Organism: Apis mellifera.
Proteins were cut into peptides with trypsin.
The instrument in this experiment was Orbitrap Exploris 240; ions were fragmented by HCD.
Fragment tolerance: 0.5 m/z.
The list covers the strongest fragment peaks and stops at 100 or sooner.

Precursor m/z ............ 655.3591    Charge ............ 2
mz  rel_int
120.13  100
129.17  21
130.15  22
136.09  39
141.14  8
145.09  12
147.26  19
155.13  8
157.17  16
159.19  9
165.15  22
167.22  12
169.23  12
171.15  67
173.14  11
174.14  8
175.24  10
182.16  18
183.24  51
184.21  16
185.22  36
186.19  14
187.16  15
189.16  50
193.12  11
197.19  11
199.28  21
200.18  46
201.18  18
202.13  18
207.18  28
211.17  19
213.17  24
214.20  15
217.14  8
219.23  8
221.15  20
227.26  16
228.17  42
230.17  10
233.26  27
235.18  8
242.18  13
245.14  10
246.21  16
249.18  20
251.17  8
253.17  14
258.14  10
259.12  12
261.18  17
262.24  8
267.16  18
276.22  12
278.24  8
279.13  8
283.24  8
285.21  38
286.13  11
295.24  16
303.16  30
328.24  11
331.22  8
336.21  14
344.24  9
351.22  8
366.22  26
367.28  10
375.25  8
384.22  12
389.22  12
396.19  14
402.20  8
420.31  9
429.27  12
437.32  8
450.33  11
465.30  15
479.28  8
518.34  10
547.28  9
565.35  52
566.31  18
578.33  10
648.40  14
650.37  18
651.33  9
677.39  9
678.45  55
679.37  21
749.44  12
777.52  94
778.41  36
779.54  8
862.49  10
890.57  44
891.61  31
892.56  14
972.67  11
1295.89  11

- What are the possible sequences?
  AQIHDIVLVGGST [confident, 99%]

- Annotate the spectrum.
  120.13 -> y1 | 182.16 -> b2-H2O | 183.24 -> b2-NH3 | 189.16 -> y2-H2O | 200.18 -> b2 | 207.18 -> y2 | 246.21 -> y3-H2O | 285.21 -> a3 | 295.24 -> b3-H2O | 303.16 -> y4-H2O | 420.31 -> y5 | 450.33 -> b4 | 547.28 -> b5-H2O | 565.35 -> b5 | 566.31 -> b5 isotope | 678.45 -> b6 | 679.37 -> b6 isotope | 777.52 -> b7 | 778.41 -> b7 isotope | 890.57 -> b8 | 891.61 -> b8 isotope

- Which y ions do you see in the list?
  y1, y2 and y5.

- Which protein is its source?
  Heat shock 70 kDa protein cognate 4 (Hsc70-4, A0A7M6UCT9), residues 329 to 341.

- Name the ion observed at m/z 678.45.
  mz=678.45; ion=b6; description=the first 6 residues (AQIHDI), charge 1+

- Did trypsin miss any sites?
  The peptide contains none.